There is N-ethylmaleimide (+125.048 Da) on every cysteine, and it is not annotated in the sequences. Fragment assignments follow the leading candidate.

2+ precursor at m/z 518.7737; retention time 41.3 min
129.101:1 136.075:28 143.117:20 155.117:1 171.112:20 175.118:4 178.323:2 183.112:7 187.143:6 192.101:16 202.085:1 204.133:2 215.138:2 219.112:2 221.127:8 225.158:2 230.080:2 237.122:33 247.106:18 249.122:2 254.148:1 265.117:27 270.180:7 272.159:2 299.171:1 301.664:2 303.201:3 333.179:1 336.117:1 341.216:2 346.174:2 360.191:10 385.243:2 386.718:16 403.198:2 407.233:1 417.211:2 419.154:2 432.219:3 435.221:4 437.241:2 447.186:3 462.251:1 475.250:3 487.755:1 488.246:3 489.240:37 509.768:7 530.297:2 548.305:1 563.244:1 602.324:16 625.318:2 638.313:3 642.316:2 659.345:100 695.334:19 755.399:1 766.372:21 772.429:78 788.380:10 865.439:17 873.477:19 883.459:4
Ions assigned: imm(Y) = 136.075; internal IG-28 = 143.117; internal IG = 171.112; y1 = 175.118; internal TI-28 = 187.143; internal TI = 215.138; a2 = 237.122; b2-18 = 247.106; internal TIG-18 = 254.148; b2 = 265.117; internal TIG = 272.159; internal LGQ = 299.171; y5(2+) = 301.664; internal IGLG = 341.216; b3-18 = 360.191; internal TIGL = 385.243; y7(2+) = 386.718; b4-18 = 417.211; y3 = 432.219; b4 = 435.221; y8(2+) = 437.241; y4 = 489.240; precursor-18(2+) = 509.768; b5-18 = 530.297; b5 = 548.305; y5 = 602.324; y6-17 = 642.316; y6 = 659.345; y7-17 = 755.399; y7 = 772.429; y8 = 873.477
Leading candidate: YTIGLGQER
How sure: confident
Modified residues: none
Monoisotopic mass: 1035.5349 Da
Error: -2.0 ppm
Cleavages seen: 7 of 8
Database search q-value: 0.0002

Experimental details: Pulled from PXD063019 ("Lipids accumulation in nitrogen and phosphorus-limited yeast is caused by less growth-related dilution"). Species in the dataset: Yarrowia lipolytica and Rhodotorula toruloides. The sample: strain: IFO0880; material: cells; method: label-free data-dependent acquisition, Orbitrap Fusion Lumos. Cleavage enzyme: trypsin. Peptides were fragmented with HCD.